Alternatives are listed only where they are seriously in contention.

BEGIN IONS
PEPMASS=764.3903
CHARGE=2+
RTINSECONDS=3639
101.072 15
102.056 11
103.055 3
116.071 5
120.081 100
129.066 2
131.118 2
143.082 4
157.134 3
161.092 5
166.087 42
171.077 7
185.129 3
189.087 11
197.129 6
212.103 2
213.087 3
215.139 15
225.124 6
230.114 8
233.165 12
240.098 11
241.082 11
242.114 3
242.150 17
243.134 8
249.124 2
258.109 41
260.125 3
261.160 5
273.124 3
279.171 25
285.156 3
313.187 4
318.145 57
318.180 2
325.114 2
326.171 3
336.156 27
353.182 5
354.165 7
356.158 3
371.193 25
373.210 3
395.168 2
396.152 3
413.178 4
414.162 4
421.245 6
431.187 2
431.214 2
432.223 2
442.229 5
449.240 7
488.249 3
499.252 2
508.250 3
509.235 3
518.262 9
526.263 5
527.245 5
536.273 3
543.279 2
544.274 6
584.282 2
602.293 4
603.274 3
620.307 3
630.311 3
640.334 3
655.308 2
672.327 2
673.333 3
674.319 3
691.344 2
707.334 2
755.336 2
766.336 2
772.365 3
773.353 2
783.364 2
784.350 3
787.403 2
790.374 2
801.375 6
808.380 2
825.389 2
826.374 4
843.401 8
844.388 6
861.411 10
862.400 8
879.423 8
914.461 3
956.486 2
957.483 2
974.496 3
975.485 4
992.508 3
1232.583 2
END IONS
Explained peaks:
- 166.087: y1
- 279.171: y2
- 536.273: y4
- 189.087: b2
- 336.156: b3
- 449.240: b4
- 620.307: b6
- 707.334: b7
- 808.380: b8
- 879.423: b9
- 992.508: b10
- 261.160: y2-H2O
- 518.262: y4-H2O
- 171.077: b2-H2O
- 318.145: b3-H2O
- 488.249: b5-H2O
- 602.293: b6-H2O
- 603.274: b6-NH3
- 790.374: b8-H2O
- 861.411: b9-H2O
- 862.400: b9-NH3
- 974.496: b10-H2O
- 975.485: b10-NH3
- 1232.583: b12-NH3
- 161.092: a2
- 421.245: a4
- 157.134: AI-CO internal
- 185.129: AI internal
- 215.139: EL-CO internal
- 225.124: EL-H2O internal
- 230.114: QE-CO internal
- 240.098: QE-H2O internal
- 242.114: STA-H2O internal
- 242.150: IQ internal
- 243.134: EL internal
- 249.124: TF internal
- 258.109: QE internal
- 260.125: STA internal
- 285.156: IGN internal
- 313.187: AIQ internal
- 318.180: FIG internal
- 353.182: IQE-H2O internal
- 371.193: IQE internal
- 373.210: STAI internal
- 432.223: FIGN internal
- 442.229: AIQE internal
- 101.072: immonium Q
- 102.056: immonium E
- 120.081: immonium F
Top hit: STFIGNSTAIQELF, very strong
Molecular formula: C69H106N16O23
Theoretical neutral mass: 1526.7617 Da
Precursor mass error: +2.9 ppm
Cleavages seen: 10 of 13
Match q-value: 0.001
Measured neutral mass: 1526.766 Da
Order not fixed by the main ion series: S1-T2, G5-N6, Q11-E12

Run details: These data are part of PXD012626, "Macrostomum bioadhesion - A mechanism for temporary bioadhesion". Biological source: Macrostomum lignano. Enzyme used for proteolysis: Lys-N. The fragmentation method was HCD, and the measurements were made on Q Exactive.